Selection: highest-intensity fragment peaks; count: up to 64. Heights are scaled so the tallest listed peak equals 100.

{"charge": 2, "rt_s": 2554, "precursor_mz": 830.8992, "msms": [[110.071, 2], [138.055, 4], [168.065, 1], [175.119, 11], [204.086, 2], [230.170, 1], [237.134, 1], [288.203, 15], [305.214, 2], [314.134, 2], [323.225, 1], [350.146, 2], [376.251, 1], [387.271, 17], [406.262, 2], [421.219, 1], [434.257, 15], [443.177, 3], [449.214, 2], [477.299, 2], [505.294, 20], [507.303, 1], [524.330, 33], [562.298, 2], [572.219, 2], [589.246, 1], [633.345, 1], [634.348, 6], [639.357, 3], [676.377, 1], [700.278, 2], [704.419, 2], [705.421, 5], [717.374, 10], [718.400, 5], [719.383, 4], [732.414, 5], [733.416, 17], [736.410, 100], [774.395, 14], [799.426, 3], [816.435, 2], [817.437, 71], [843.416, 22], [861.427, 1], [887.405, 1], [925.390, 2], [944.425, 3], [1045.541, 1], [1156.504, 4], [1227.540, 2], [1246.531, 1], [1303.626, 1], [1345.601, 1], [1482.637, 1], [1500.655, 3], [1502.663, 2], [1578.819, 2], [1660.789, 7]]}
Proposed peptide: (tmtpro)-EAPDGC(triox)PDHVLR - 90%
Theoretical neutral mass: 1659.7847 Da; Error: -0.5 ppm; Matched intensity: 62%; Source protein: Neurochondrin (Ncdn, O35095); Residues whose order the peaks leave open: P3-D4
Ion assignments: 110.07 = imm H, 175.12 = y1, 237.13 = internal-HV, 288.20 = y2, 305.21 = intact tag, 350.15 = internal-PDH, 387.27 = y3, 406.26 = a1, 434.26 = b1, 449.21 = internal-PDHV, 477.30 = a2, 505.29 = b2, 507.30 = y4-NH3, 524.33 = y4, 562.30 = internal-PDHVL, 639.36 = y5, 717.37 = b4, 718.40 = y6-H2O, 719.38 = y6-NH3, 736.41 = y6, 774.40 = b5, 887.41 = y7, 925.39 = b6, 944.43 = y8, 1156.50 = y10, 1227.54 = y11, 1660.79 = parent

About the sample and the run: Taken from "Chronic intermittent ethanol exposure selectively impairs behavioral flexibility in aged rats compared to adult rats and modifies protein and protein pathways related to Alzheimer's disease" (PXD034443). Biological source: Rattus norvegicus. The sample: material: hippocampus; time: aged (70 weeks old at start); tmt mix: ethanol gavage and water gavage rats; fraction: 3. The proteins underwent trypsin digestion. Mass spectrometer: Q Exactive HF.